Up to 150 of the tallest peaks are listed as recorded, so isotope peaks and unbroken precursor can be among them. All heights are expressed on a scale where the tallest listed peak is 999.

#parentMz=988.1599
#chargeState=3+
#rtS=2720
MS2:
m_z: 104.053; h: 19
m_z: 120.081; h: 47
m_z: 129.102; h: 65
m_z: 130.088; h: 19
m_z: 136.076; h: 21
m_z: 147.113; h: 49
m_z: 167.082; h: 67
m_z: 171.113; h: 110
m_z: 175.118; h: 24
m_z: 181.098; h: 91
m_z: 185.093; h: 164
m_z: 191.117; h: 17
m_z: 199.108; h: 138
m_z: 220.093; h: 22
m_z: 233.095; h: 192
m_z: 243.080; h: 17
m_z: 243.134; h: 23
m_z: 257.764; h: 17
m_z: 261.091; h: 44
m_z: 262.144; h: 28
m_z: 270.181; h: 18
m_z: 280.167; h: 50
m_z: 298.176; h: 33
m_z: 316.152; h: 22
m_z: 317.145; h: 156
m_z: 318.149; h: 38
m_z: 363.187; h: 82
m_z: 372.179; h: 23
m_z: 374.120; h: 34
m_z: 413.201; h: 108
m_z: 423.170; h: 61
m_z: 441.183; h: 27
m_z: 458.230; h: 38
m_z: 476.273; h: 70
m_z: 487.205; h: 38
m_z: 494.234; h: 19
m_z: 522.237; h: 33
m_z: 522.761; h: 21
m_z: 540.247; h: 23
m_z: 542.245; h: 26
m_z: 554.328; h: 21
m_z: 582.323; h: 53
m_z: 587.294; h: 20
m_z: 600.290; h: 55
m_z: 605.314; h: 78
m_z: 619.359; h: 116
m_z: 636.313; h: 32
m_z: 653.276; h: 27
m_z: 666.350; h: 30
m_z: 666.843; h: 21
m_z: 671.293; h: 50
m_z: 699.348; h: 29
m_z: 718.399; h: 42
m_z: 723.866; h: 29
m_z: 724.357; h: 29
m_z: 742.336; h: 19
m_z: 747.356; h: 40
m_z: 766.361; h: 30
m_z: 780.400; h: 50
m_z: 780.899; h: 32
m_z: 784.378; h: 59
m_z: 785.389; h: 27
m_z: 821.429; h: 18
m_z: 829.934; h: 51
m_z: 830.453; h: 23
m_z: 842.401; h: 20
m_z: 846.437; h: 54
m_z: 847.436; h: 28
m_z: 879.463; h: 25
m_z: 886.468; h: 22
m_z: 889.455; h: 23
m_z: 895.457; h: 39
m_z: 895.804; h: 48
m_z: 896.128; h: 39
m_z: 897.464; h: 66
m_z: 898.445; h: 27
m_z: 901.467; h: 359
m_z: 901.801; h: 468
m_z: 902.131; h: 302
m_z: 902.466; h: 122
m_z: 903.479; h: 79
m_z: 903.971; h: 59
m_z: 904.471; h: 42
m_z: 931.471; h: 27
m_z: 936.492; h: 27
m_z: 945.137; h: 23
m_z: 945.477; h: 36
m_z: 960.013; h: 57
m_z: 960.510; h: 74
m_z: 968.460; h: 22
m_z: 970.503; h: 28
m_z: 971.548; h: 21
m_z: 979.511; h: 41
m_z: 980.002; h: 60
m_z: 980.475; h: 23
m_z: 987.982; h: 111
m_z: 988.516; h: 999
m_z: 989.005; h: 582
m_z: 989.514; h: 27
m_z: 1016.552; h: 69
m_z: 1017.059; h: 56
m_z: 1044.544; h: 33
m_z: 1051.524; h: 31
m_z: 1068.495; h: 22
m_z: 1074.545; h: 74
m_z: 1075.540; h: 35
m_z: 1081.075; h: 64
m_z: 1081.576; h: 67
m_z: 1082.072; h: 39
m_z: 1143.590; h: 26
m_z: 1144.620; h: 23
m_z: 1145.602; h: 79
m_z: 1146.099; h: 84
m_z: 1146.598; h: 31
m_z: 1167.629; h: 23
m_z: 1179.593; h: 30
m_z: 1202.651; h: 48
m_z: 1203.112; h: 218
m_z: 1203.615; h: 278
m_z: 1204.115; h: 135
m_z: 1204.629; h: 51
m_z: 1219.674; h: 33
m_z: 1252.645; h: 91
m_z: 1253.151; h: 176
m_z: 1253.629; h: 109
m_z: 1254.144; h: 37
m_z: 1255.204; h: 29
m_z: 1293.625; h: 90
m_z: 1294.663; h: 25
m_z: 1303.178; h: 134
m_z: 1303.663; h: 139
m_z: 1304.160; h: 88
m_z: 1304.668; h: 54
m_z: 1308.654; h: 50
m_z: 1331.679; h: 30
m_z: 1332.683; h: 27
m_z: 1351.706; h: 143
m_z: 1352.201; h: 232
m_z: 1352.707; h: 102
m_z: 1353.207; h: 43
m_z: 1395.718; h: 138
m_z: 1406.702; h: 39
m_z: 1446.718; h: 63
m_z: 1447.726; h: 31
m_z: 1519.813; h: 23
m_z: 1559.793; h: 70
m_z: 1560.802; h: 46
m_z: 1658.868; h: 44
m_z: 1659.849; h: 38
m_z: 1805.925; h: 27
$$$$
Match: EMPTVDEELLFVIDEKNNQIELTDK
Match confidence: 99%
Close rivals: none
Calculated mass: 2961.4529 Da | Bonds covered: 22 of 24 | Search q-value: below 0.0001 | Taxon: Cellulophaga lytica | Observed mass: 2961.458 Da
Peaks accounted for:
y(1) +K 147.113
y(2) +D 262.144
y(3) +T 363.187
y(4) +L 476.273
y(5) +E 605.314
y(6) +I 718.399
y(8) +NQ 960.510
y(9) +N 1074.545
y(10) +K 1202.651
y(11) +E 1331.679
y(11)^2 666.350
y(12) +D 1446.718
y(12)^2 723.866
y(13) +I 1559.793
y(13)^2 780.400
y(14) +V 1658.868
y(14)^2 829.934
y(15) +F 1805.925
y(16)^2 +L 960.013
y(17)^2 +L 1016.552
y(18)^2 +E 1081.075
y(19)^2 +E 1145.602
y(20)^2 +D 1203.112
y(21)^2 +V 1252.645
y(22)^2 +T 1303.178
y(23)^2 +P 1351.706
y(23)^3 901.467
b(2) +EM 261.091
b(20)^2 1179.593
y(1)-H2O 129.102
y(1)-NH3 130.088
y(5)-H2O 587.294
y(14)-NH3^2 821.429
y(22)-NH3^2 1294.663
b(2)-H2O 243.080
b(4)-H2O 441.183
b(5)-H2O 540.247
a(2) 233.095
internal PTV-H2O 280.167
internal PTV 298.176
internal TVD 316.152
internal EEL 372.179
internal DEE 374.120
internal PTVD 413.201
internal DEEL 487.205
internal PTVDE 542.245
internal PTVDEE 671.293
immonium M 104.053
immonium F 120.081
y(13)^2 iso1 780.899
y(23)^3 iso1 901.801
y(23)^3 iso2 902.131
y(23)^3 iso3 902.466
y(17)^2 iso1 1017.059
y(9) iso1 1075.540
y(18)^2 iso1 1081.576
y(18)^2 iso2 1082.072
y(19)^2 iso1 1146.099
y(19)^2 iso2 1146.598
y(20)^2 iso1 1203.615
y(20)^2 iso2 1204.115
y(21)^2 iso1 1253.151
y(11) iso1 1332.683
y(23)^2 iso1 1352.201
y(23)^2 iso2 1352.707
y(23)^2 iso3 1353.207
y(12) iso1 1447.726
y(13) iso1 1560.802

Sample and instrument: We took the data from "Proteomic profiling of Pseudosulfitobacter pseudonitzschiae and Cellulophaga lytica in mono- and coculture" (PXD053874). Species in the dataset: Cellulophaga lytica and Pseudosulfitobacter pseudonitzschiae. Recorded for this sample: material: cells from agar colonies; medium: RMAR agar (1.2% agar). Protein digestion was performed with trypsin. The instrument in this experiment was Orbitrap Exploris 480; ions were fragmented by HCD.